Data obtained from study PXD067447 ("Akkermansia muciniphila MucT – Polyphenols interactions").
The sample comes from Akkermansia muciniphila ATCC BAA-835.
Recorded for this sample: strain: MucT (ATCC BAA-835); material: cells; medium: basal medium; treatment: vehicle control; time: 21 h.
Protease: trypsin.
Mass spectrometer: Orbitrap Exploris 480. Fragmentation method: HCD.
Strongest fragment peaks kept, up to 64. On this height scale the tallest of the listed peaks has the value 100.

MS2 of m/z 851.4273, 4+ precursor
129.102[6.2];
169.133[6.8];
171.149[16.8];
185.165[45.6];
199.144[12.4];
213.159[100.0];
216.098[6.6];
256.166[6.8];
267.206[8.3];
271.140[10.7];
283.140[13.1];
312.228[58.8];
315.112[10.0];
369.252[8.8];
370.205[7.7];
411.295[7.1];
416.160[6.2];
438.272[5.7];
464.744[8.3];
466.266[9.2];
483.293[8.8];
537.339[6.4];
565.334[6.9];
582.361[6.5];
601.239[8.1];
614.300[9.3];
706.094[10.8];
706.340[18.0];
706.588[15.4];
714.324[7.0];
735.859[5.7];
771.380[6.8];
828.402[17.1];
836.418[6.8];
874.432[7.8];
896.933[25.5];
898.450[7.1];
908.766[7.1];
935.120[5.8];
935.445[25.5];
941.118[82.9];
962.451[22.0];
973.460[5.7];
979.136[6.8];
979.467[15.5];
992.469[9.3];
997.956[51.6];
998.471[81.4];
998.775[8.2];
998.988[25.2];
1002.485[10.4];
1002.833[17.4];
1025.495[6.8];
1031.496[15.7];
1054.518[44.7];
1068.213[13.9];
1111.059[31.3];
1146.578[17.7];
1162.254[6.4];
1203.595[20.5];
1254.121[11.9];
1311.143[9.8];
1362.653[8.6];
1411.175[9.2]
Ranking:
1. VLVVGNPCNTNALIAMHNASGVPSDRFFAMTR, firm
PTMs: none; Elemental formula: C147H236N44O43S3; Precursor mass error: +0.2 ppm; Matched intensity: 68%; Cleavages seen: 20 of 31
Interpreted peaks:
129.102[6.2] <?>;
169.133[6.8] <?>;
171.149[16.8] <VV-CO internal>;
185.165[45.6] <a2>;
199.144[12.4] <VV internal>;
213.159[100.0] <b2>;
216.098[6.6] <NT internal>;
256.166[6.8] <VVG internal>;
267.206[8.3] <?>;
271.140[10.7] <VGN internal>;
283.140[13.1] <?>;
312.228[58.8] <b3>;
315.112[10.0] <NPC internal>;
369.252[8.8] <LVVG internal>;
370.205[7.7] <?>;
411.295[7.1] <b4>;
416.160[6.2] <PCNT internal>;
438.272[5.7] <?>;
464.744[8.3] <y7^2+>;
466.266[9.2] <?>;
483.293[8.8] <?>;
537.339[6.4] <?>;
565.334[6.9] <b6-NH3>;
582.361[6.5] <b6>;
601.239[8.1] <PCNTNA internal>;
614.300[9.3] <y10^2+>;
706.094[10.8] <?>;
706.340[18.0] <?>;
706.588[15.4] <?>;
714.324[7.0] <?>;
735.859[5.7] <y13^2+>;
771.380[6.8] <y14^2+>;
828.402[17.1] <y15^2+>;
836.418[6.8] <y23^3+>;
874.432[7.8] <y24^3+>;
896.933[25.5] <y16^2+>;
898.450[7.1] <?>;
908.766[7.1] <y25^3+>;
935.120[5.8] <?>;
935.445[25.5] <?>;
941.118[82.9] <y26^3+>;
962.451[22.0] <y17^2+>;
973.460[5.7] <?>;
979.136[6.8] <y27^3+>;
979.467[15.5] <y27^3+ isotope>;
992.469[9.3] <?>;
997.956[51.6] <y18^2+>;
998.471[81.4] <?>;
998.775[8.2] <?>;
998.988[25.2] <?>;
1002.485[10.4] <?>;
1002.833[17.4] <?>;
1025.495[6.8] <y8-H2O>;
1031.496[15.7] <?>;
1054.518[44.7] <y19^2+>;
1068.213[13.9] <?>;
1111.059[31.3] <y20^2+>;
1146.578[17.7] <y21^2+>;
1162.254[6.4] <?>;
1203.595[20.5] <y22^2+>;
1254.121[11.9] <y23^2+>;
1311.143[9.8] <y24^2+>;
1362.653[8.6] <y25^2+>;
1411.175[9.2] <y26^2+>